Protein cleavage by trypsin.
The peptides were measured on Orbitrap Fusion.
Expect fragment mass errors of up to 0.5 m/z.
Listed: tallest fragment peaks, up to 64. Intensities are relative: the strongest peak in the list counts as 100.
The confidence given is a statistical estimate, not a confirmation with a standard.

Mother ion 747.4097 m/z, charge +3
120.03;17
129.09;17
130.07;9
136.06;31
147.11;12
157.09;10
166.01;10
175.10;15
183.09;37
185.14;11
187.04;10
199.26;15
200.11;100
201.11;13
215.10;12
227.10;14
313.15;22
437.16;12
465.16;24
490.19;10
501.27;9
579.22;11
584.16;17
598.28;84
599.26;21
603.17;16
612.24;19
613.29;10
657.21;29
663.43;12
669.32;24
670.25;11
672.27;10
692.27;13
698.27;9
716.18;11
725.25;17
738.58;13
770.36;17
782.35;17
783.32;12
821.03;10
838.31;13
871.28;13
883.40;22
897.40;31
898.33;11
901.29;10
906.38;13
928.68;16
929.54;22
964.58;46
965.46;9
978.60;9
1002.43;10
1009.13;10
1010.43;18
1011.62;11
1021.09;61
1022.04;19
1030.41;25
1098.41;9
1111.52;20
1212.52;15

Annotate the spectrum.
- 175.10: y1 +R
- 501.27: y4 +PTK
- 598.28: y5 +P
- 669.32: y6 +A
- 782.35: y7 +L
- 897.40: y8 +D
- 1111.52: y10 +TL
- 821.03: y15++
- 871.28: y16++ +T
- 964.58: y18++ +AD
- 1021.09: y19++ +L
- 200.11: b2 +AQ
- 313.15: b3 +L
- 672.27: b13++
- 183.09: b2-NH3
- 157.09: y1-H2O or b3++
- 663.43: y12++ or b13-H2O++
- 1010.43: y9 or b10-H2O
- 1212.52: y11 or b12-H2O
- 599.26: y5 isotope

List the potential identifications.
AQLADTSDILTTLDLAPPTKR
Probability: 0.99
Other candidates: none

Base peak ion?
The ion b2 gives the peak at m/z 200.11; it corresponds to the first 2 residues (AQ), charge 1+.